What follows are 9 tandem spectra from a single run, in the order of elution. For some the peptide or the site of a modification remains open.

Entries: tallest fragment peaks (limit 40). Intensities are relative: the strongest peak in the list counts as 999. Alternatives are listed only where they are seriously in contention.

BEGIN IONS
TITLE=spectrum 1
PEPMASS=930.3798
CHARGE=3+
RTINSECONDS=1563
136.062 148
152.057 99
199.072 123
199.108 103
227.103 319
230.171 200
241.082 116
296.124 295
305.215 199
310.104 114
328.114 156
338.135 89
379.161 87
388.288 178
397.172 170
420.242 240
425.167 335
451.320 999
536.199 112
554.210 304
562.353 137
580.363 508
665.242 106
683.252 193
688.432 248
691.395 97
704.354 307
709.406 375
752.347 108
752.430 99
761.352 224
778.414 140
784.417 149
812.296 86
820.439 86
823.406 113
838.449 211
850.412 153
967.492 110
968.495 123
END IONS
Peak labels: nothing assigned
Peptide call: unassigned
Precursor neutral mass: 2788.118 Da

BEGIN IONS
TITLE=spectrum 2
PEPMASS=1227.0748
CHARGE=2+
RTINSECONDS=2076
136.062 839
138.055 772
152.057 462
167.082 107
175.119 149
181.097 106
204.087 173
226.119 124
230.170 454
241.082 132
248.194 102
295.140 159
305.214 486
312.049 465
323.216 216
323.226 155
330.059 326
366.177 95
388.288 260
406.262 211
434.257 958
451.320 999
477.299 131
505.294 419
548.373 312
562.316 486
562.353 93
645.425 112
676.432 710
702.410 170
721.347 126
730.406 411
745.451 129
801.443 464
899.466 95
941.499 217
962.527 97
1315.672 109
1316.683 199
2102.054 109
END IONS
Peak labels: {"451.320": "y1+ +K(tmtpro)", "676.432": "y3+ +PQ", "434.257": "b1+ +(tmtpro)-E", "505.294": "b2+ +A", "562.316": "b3+ +G", "730.406": "b5+ +PA", "801.443": "b6+ +A", "562.353": "y2-NH3+", "745.451": "y4-H3PO4+", "1315.672": "y9-H3PO4+", "941.499": "b8-H3PO4+", "406.262": "a1+", "477.299": "a2+", "702.410": "a5+", "226.119": "internal PQ", "305.214": "whole tag", "1316.683": "y9-H3PO4+ 13C"}
Peptide call: (tmtpro)-EAGPAAAS(ph)PQESES(ph)PQK(tmtpro) picked at isotope +1 (strong)
Precursor neutral mass: 2452.135 Da (M+1 peak)
Order not fixed by the main ion series: P4-A5, A7-S14, P15-Q16

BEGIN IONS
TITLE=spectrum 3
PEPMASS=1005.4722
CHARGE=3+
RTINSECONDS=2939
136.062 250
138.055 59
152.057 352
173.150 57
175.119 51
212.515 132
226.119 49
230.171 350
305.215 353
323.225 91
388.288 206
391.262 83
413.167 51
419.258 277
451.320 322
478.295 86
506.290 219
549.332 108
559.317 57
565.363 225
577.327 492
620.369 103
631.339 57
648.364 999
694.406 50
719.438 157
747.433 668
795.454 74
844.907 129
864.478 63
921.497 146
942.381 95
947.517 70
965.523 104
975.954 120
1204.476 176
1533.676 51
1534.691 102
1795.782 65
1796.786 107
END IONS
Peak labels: {"451.320": "y1+ +K(tmtpro)", "565.363": "y2+ +N", "694.406": "y3+ +E", "795.454": "y4+ +T", "419.258": "b1+ +(tmtpro)-N", "506.290": "b2+ +S", "577.327": "b3+ +A", "648.364": "b4+ +A", "747.433": "b5+ +V", "844.907": "b13++", "975.954": "b15++ +FD", "864.478": "y5-H3PO4+", "965.523": "y6-H3PO4+", "559.317": "b3-H2O+", "631.339": "b4-NH3+", "391.262": "a1+", "478.295": "a2+", "549.332": "a3+", "620.369": "a4+", "719.438": "a5+", "413.167": "internal PGEE", "305.215": "whole tag"}
Peptide call: (tmtpro)-NSAAVPGEEEREDFDTS(ph)TENK(tmtpro) picked at isotope +1 (moderate) / (tmtpro)-NSAAVPGEEEREDFDT(ph)STENK(tmtpro) picked at isotope +1 (very weak)
Positional isomers that this scan does not fully resolve.
Precursor neutral mass: 3013.395 Da (M+1 peak)

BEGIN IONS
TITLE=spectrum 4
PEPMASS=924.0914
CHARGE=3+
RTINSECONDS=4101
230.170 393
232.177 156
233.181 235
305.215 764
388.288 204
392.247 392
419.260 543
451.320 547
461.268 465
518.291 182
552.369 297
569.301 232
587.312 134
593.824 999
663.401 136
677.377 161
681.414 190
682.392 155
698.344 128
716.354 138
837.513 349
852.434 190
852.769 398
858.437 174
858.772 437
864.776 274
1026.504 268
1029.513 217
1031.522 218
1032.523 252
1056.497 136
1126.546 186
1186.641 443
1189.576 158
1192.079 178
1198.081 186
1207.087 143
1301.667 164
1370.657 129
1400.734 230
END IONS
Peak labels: {"451.320": "y1+ +K(tmtpro)", "552.369": "y2+ +T", "681.414": "y3+ +E", "837.513": "y4+ +R", "419.260": "y4++", "1186.641": "y7+ +FSD", "593.824": "y7++", "1301.667": "y8+ +D", "1400.734": "y9+ +V", "392.247": "b1+ +(tmtpro)-S", "663.401": "y3-H2O+", "461.268": "b2-H3PO4+", "518.291": "b3-H3PO4+", "305.215": "whole tag"}
Peptide call: (tmtpro)-SS(ph)GS(ph)ETEQVVDFSDRETK(tmtpro) picked at isotope +1 (weak) / (tmtpro)-SS(ph)GSET(ph)EQVVDFSDRETK(tmtpro) picked at isotope +1 (very weak) / (tmtpro)-SSGS(ph)ET(ph)EQVVDFSDRETK(tmtpro) picked at isotope +1 (very weak)
Positional isomers that this scan does not fully resolve.
Precursor neutral mass: 2769.252 Da (M+1 peak)

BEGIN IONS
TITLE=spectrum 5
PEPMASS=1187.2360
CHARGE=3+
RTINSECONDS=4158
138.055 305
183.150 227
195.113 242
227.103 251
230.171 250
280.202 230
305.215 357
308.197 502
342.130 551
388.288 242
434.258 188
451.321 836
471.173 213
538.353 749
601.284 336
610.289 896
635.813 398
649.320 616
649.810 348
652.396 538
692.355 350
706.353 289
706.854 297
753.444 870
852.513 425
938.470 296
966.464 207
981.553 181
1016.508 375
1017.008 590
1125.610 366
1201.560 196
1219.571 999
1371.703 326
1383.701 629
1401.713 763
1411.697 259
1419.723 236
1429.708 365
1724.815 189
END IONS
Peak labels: {"451.321": "y1+ +K(tmtpro)", "538.353": "y2+ +S", "649.320": "b3+ +(tmtpro)-C(cam)SP", "1219.571": "b19++", "305.215": "whole tag"}
Peptide call: (tmtpro)-C(cam)SPDGQHFAC(cam)TDSHGHLLIFGFGSSSK(tmtpro) picked at isotope +2 (weak) / (tmtpro)-C(cam)SPDGQ(deam)HFAC(cam)TDSHGHLLIFGFGSSSK(tmtpro) picked at isotope +1 (very weak)
A deamidated peptide is hard to tell from a heavier isotope of the unmodified one.
Precursor neutral mass: 3558.686 Da (M+2 peak)

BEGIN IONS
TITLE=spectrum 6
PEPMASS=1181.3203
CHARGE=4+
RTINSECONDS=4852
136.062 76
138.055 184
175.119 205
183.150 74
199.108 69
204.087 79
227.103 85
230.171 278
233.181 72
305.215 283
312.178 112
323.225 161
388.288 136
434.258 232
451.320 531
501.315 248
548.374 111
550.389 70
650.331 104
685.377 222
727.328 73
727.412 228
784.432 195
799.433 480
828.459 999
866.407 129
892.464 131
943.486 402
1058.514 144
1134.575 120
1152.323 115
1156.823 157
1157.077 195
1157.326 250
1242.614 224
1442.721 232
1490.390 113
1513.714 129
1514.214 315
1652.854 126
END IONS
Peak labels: {"175.119": "y1+ +R", "501.315": "y4+ +VLN", "727.412": "y6+ +PE", "828.459": "y7+ +T", "943.486": "y8+ +D", "1058.514": "y9+ +D", "1442.721": "y13+", "1652.854": "y15+ +PL", "1134.575": "y21++", "1242.614": "y23++ +SE", "434.258": "b1+ +(tmtpro)-E", "650.331": "b3+ +SE", "866.407": "b5+ +SE", "685.377": "b7++ +AK(tmtpro)", "799.433": "b9++ +LD", "892.464": "b11++ +GE", "1513.714": "y29-H3PO4++", "199.108": "internal PT", "227.103": "internal PE", "305.215": "whole tag", "1514.214": "y29-H3PO4++ 13C"}
Peptide call: (tmtpro)-ESESEAK(tmtpro)LDGETAS(ph)DSESRAETAPLPTSVDDTPEVLNR picked at isotope +1 (weak) / (tmtpro)-ESESEAK(tmtpro)LDGET(ph)ASDSESRAETAPLPTSVDDTPEVLNR picked at isotope +1 (very weak)
Positional isomers that this scan does not fully resolve.
Precursor neutral mass: 4721.252 Da (M+1 peak)

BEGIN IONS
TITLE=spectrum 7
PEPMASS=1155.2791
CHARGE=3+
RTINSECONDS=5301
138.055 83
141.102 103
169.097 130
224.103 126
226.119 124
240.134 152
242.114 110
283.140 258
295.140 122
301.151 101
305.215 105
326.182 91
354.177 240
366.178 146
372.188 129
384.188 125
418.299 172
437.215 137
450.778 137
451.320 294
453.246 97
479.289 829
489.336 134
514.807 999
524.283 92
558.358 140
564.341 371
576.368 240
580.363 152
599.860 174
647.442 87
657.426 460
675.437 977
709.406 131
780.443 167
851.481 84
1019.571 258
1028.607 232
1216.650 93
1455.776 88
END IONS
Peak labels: {"451.320": "y1+ +K(tmtpro)", "580.363": "y2+ +E", "709.406": "y3+ +E", "780.443": "y4+ +A", "851.481": "y5+ +A", "1019.571": "y7+ +PA", "418.299": "b1+ +(tmtpro)-L", "489.336": "b2+ +A", "576.368": "b3+ +S", "675.437": "b4+ +V", "1028.607": "b9+", "453.246": "y6-NH3++", "1216.650": "y10-H3PO4+", "1455.776": "y13-H3PO4+", "558.358": "b3-H2O+", "657.426": "b4-H2O+", "647.442": "a4+", "141.102": "internal PA-CO", "169.097": "internal PA", "224.103": "internal PGS-H2O", "226.119": "internal PAG", "240.134": "internal AAP", "242.114": "internal PGS", "283.140": "internal PAGG", "354.177": "internal PAGGA", "384.188": "internal PGSAA", "305.215": "whole tag"}
Peptide call: (tmtpro)-LASVPAGGAVAVSAAPGSAAPAAGS(ph)APAAAEEK(tmtpro) picked at isotope +1 (strong)
Precursor neutral mass: 3462.815 Da (M+1 peak)
Order not fixed by the main ion series: P5-A9, V10-A26, P27-A28

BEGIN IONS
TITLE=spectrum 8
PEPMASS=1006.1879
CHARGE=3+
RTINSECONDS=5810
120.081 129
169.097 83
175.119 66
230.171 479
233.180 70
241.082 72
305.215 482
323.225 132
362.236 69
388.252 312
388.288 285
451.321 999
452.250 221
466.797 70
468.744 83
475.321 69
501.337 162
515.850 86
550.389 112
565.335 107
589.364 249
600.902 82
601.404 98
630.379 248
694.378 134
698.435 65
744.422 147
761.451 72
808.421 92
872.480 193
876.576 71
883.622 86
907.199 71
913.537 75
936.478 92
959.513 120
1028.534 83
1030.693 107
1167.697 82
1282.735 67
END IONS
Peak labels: {"451.321": "y1+ +K(tmtpro)", "883.622": "y2+ +K(tmtpro)", "1030.693": "y3+ +F", "515.850": "y3++", "600.902": "y5++ +GI", "452.250": "b1+ +(tmtpro)-M(ox)", "565.335": "b2+ +L", "694.378": "b3+ +E", "808.421": "b4+ +N", "936.478": "b5+ +Q", "501.337": "b2-CH4SO+", "630.379": "b3-CH4SO+", "744.422": "b4-CH4SO+", "872.480": "b5-CH4SO+", "120.081": "immonium F", "305.215": "whole tag", "601.404": "y5++ 13C"}
Peptide call: (tmtpro)-M(ox)LENQS(ph)SLLSGSS(ph)GIFK(tmtpro)K(tmtpro) picked at isotope +2 (very weak) / (tmtpro)-M(ox)LENQS(ph)SLLS(ph)GSSGIFK(tmtpro)K(tmtpro) picked at isotope +2 (very weak) / (tmtpro)-M(ox)LENQSS(ph)LLS(ph)GSSGIFK(tmtpro)K(tmtpro) picked at isotope +2 (very weak) / (tmtpro)-M(ox)LENQSS(ph)LLSGSS(ph)GIFK(tmtpro)K(tmtpro) picked at isotope +2 (very weak)
Positional isomers that this scan does not fully resolve.
Precursor neutral mass: 3015.542 Da (M+2 peak)

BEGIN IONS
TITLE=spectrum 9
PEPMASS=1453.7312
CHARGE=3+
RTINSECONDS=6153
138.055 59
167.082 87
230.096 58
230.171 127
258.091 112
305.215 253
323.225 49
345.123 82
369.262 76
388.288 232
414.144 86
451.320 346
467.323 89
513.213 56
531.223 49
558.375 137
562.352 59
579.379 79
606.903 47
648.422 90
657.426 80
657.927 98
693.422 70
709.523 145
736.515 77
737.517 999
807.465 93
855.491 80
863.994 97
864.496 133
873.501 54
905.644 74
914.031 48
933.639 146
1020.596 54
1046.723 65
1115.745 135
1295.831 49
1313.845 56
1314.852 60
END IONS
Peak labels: {"451.320": "y1+ +K(tmtpro)", "579.379": "y2+ +Q", "693.422": "y3+ +N", "807.465": "y4+ +N", "737.517": "b1+ +(tmtpro)-K(tmtpro)", "369.262": "b1++", "933.639": "b3+ +PV", "467.323": "b3++", "1046.723": "b4+ +L", "562.352": "y2-NH3+", "1115.745": "b5-H3PO4+", "558.375": "b5-H3PO4++", "606.903": "b6-H3PO4++", "1313.845": "b7-H3PO4+", "657.426": "b7-H3PO4++", "709.523": "a1+", "905.644": "a3+", "230.096": "internal PC(cam)-CO", "258.091": "internal PC(cam)", "345.123": "internal PC(cam)S", "531.223": "internal PC(cam)SSV", "305.215": "whole tag", "657.927": "b7-H3PO4++ 13C", "1314.852": "b7-H3PO4+ 13C"}
Peptide call: (tmtpro)-K(tmtpro)PVLS(ph)PTPC(cam)SSVITIGDLVLDS(ph)DEEENNQK(tmtpro) picked at isotope +2 (weak) / (tmtpro)-K(tmtpro)PVLS(ph)PTPC(cam)SS(ph)VITIGDLVLDSDEEENNQK(tmtpro) picked at isotope +2 (very weak) / (tmtpro)-K(tmtpro)PVLS(ph)PTPC(cam)S(ph)SVITIGDLVLDSDEEENNQK(tmtpro) picked at isotope +2 (very weak) / (tmtpro)-K(tmtpro)PVLS(ph)PTPC(cam)SSVIT(ph)IGDLVLDSDEEENNQK(tmtpro) picked at isotope +2 (very weak)
Positional isomers that this scan does not fully resolve.
Precursor neutral mass: 4358.172 Da (M+2 peak)

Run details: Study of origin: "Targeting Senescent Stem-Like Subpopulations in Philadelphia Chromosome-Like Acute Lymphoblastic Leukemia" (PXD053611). The sample originates from Mus musculus. Experimental condition: run type: fraction series; material: leukemia cells from xenograft; health: CRLF2-rearranged Ph-like B-cell acute lymphoblastic leukemia; treatment: ruxolitinib in vivo; extract: TiO2 phosphopeptide enrichment; mixed channels: ruxolitinib 0, 3, 7, 28, 56 days in two xenograft models; fraction: 8. Digestion enzyme: trypsin. Which instrument and fragmentation? Q Exactive HF and HCD.